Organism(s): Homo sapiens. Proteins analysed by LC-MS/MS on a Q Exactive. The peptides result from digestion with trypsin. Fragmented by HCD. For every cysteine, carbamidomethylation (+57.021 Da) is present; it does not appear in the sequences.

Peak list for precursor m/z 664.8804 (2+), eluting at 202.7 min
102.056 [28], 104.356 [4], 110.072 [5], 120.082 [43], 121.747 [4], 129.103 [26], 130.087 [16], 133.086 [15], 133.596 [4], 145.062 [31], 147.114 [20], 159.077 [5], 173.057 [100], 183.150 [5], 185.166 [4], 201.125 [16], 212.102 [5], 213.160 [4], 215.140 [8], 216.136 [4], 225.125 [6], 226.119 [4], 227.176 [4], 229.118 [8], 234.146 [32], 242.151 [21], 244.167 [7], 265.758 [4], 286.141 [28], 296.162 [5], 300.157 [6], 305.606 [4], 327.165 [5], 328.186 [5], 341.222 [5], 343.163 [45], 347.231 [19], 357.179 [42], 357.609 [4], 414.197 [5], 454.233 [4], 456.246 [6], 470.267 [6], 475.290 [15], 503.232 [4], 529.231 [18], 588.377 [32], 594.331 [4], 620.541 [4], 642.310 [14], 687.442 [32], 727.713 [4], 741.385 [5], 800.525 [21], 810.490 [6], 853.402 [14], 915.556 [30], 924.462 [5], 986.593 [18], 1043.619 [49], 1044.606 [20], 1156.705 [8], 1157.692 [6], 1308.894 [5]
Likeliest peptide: (carb)-EIGADLVLQISK (confidence 99%)
Calculated mass: 1327.7347 Da; Mass error: +8.7 ppm; Intensity explained: 76%; Protein: Sorbitol dehydrogenase (SORD, Q00796); Residues: 215-226; Organism: Homo sapiens
Ion assignments:
* 173.057 = b(1)
* 1043.619 = y(10)
* 343.163 = b(3)
* 357.179 = internal IGAD
* 588.377 = y(5)
* 687.442 = y(6)
* 234.146 = y(2)
* 145.062 = a(1)
* 915.556 = y(8)
* 286.141 = b(2)
* 102.056 = imm. E
* 129.103 = y(1)-H2O
* 242.151 = internal LQ
* 800.525 = y(7)
* 147.114 = y(1)
* 347.231 = y(3)
* 986.593 = y(9)
* 529.231 = b(5)
* 201.125 = internal IS
* 130.087 = y(1)-NH3
* 475.290 = y(4)
* 642.310 = b(6)
* 1156.705 = y(11)
* 229.118 = internal DL
* 300.157 = internal ADL
* 741.385 = b(7)
* 328.186 = internal DLV
* 414.197 = b(4)
* 341.222 = internal VLQ
* 185.166 = internal LV-CO
* 216.136 = y(2)-H2O
* 213.160 = internal LV